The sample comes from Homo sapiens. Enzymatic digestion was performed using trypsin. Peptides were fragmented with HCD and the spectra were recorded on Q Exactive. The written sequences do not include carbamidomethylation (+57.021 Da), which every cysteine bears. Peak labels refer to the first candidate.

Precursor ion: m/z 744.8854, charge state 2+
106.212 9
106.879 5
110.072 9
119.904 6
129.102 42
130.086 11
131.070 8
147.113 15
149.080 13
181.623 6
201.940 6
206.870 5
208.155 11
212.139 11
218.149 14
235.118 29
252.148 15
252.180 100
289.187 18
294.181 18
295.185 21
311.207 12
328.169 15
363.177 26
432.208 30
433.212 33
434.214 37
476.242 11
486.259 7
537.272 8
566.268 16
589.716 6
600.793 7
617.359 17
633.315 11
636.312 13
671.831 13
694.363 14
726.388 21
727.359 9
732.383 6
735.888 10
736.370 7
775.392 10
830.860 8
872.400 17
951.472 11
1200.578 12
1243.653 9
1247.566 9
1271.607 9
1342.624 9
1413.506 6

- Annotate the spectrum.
  - 147.113: y1
- 218.149: y2
- 289.187: y3
- 617.359: y6
- 732.383: y7
- 1247.566: y11
- 486.259: b4
- 872.400: b7
- 1200.578: b10
- 600.793: b10(2+)
- 1271.607: b11
- 636.312: b11(2+)
- 671.831: b12(2+)
- 129.102: y1-H2O
- 130.086: y1-NH3
- 735.888: prec-H2O(2+)
- 736.370: prec-NH3(2+)

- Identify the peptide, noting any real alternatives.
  {"KLEDDRN[Deamidated]SLQAAK": "90%"}